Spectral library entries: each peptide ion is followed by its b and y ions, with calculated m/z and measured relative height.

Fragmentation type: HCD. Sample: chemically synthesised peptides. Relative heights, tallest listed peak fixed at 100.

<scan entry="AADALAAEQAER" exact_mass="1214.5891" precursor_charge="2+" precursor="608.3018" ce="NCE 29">
<moz>143.0815 175.1190 258.1085 304.1616 329.1456 375.1987 442.2296 444.2327 503.2572 513.2667 584.3038 632.2998 703.3369 713.3464 774.3741 887.4581 958.4952 1073.5222</moz>
<I>12 6 40 3 34 6 18 2 11 8 3 23 57 1 100 32 10 12</I>
<assignment>"b2" "y1" "b3" "y2" "b4" "y3" "b5" "y8++" "y4" "b6" "b7" "y5" "y6" "b8" "y7" "y8" "y9" "y10"</assignment>
</scan>

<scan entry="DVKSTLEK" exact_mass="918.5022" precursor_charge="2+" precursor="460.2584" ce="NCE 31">
<moz>147.1128 215.1026 276.1554 343.1976 353.2107 389.2395 402.7449 490.2871 531.2773 577.3192 644.3614 705.4141 773.4039 804.4825</moz>
<I>34 14 13 2 56 5 88 9 4 99 8 100 6 2</I>
<assignment>"y1" "b2" "y2" "b3" "y6++" "y3" "y7++" "y4" "b5" "y5" "b6" "y6" "b7" "y7"</assignment>
</scan>

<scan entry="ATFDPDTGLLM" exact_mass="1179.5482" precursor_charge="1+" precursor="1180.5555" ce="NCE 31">
<moz>173.0921 263.1424 435.1874 532.2402 534.2956 647.2672 746.3753 748.3148 805.3363 918.4203 1031.5044</moz>
<I>25 20 49 12 18 20 100 39 52 94 17</I>
<assignment>"b2" "y2" "b4" "b5" "y5" "b6" "y7" "b7" "b8" "b9" "b10"</assignment>
</scan>

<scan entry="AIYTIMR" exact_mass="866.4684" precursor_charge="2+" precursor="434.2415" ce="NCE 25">
<moz>175.1190 185.1284 306.1594 342.1809 419.2435 520.2912 683.3545 796.4386</moz>
<I>4 15 3 5 11 25 100 1</I>
<assignment>"y1" "b2" "y2" "y5++" "y3" "y4" "y5" "y6"</assignment>
</scan>

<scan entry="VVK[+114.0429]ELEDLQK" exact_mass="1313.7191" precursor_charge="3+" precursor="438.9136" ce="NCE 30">
<moz>147.1128 199.1441 275.1714 388.2554 441.2820 503.2824 558.7984 570.3246 608.3326 632.3250 745.4091 874.4517</moz>
<I>95 52 34 38 9 100 43 10 15 91 74 56</I>
<assignment>"y1" "b2" "y2" "y3" "b3" "y4" "y8++" "b4" "y9++" "y5" "y6" "y7"</assignment>
</scan>

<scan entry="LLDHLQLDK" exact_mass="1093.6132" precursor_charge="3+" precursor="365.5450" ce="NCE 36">
<moz>147.1128 262.1397 375.2238 377.2163 434.7298 479.2613 503.2824 616.3665 753.4254 868.4523</moz>
<I>100 88 50 33 12 33 25 48 12 5</I>
<assignment>"y1" "y2" "y3" "y6++" "y7++" "b4" "y4" "y5" "y6" "y7"</assignment>
</scan>

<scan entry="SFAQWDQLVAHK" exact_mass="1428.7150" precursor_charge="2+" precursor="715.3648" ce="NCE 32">
<moz>147.1128 235.1077 284.1717 306.1448 355.2088 434.2034 454.2773 498.7667 562.7960 567.3613 598.3146 620.2827 695.4199 735.3097 810.4468 976.4523 996.5261 1124.5847 1195.6218</moz>
<I>21 85 30 35 51 11 27 6 7 16 21 6 20 2 57 2 100 21 26</I>
<assignment>"y1" "b2" "y2" "b3" "y3" "b4" "y4" "y8++" "y9++" "y5" "y10++" "b5" "y6" "b6" "y7" "b8" "y8" "y9" "y10"</assignment>
</scan>